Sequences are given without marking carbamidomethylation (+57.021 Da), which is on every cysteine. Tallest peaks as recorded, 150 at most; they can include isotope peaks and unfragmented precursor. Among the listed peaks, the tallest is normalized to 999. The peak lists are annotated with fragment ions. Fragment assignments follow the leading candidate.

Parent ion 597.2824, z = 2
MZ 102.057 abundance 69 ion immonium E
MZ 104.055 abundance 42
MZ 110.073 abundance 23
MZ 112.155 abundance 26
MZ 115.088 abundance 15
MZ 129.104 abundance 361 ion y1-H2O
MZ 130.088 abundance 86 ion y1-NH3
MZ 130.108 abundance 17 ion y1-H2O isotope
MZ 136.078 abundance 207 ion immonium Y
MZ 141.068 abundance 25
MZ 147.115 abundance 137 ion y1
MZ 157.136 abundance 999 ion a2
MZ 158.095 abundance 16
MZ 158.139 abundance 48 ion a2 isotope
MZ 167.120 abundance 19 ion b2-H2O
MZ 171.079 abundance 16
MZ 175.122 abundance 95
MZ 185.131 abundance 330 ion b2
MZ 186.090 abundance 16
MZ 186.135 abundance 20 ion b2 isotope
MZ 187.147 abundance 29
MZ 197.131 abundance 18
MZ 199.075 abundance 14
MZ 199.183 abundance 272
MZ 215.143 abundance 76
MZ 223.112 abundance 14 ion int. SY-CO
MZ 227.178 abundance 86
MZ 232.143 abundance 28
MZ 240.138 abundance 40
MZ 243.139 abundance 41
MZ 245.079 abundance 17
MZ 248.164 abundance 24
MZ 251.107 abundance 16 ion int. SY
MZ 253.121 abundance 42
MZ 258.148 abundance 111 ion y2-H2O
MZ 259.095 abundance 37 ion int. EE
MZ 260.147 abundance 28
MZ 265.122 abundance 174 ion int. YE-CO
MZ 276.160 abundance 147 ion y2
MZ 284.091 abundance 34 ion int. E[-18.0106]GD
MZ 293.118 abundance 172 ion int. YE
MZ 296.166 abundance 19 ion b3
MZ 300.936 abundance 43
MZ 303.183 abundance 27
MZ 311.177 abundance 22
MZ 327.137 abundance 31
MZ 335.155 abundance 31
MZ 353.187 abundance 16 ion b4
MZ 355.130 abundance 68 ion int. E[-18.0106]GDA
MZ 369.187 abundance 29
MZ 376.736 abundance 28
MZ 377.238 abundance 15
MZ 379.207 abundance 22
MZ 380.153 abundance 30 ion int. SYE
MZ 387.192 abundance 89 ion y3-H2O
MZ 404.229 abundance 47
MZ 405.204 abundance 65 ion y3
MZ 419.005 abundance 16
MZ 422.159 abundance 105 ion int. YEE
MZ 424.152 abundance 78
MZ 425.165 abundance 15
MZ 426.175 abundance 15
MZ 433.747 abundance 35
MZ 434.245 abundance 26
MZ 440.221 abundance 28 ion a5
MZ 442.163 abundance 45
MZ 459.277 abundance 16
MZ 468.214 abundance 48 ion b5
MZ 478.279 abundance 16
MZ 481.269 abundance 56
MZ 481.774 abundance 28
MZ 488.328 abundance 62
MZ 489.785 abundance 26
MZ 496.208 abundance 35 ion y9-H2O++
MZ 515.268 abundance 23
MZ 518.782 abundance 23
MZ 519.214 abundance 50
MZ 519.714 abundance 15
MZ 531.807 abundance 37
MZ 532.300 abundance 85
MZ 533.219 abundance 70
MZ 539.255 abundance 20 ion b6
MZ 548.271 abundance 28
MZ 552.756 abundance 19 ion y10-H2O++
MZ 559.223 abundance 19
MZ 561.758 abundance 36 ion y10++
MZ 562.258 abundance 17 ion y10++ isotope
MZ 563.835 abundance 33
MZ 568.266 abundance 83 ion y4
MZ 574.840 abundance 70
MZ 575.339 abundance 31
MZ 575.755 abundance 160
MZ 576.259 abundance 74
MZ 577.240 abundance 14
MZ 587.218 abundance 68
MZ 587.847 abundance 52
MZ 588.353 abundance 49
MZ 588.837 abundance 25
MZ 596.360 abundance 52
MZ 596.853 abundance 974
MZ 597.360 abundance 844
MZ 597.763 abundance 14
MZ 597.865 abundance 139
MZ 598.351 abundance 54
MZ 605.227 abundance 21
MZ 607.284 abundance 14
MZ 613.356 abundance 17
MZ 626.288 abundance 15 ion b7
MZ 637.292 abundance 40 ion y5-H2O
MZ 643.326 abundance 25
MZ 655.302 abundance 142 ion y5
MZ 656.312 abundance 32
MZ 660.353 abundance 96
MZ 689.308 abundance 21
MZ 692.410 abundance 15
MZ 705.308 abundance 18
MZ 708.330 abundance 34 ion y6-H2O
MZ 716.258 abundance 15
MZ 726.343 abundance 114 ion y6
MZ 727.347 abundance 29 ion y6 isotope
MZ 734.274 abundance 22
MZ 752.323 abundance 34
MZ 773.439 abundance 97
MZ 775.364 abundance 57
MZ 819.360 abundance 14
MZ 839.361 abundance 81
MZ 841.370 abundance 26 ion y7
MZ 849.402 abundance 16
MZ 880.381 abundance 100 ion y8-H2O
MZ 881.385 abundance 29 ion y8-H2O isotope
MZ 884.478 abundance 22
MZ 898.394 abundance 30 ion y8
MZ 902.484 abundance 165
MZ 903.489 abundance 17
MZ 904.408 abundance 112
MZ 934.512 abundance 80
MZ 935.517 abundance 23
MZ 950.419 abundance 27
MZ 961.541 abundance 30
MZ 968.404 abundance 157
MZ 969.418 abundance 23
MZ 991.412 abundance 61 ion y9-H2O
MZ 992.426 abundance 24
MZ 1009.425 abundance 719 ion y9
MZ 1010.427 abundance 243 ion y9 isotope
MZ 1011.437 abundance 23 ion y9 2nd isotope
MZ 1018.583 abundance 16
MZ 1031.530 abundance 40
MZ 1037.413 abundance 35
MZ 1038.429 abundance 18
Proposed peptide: ALE[-18.0106]GDASYEEK - 0.85
Mods: dehydration on E3
Formula: C51H76N12O21
Theoretical neutral mass: 1192.5248 Da
Precursor mass error: +21.3 ppm
Share of listed intensity explained: 46%
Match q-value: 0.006
Source protein: Elongation factor Tu (tuf, A0A2R7ZTT3)
Residues: 178-188
Stretches of unproven order: none

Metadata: Proteins were cut into peptides with trypsin. The mass spectrometer used was Q Exactive HF-X, with HCD as the fragmentation method.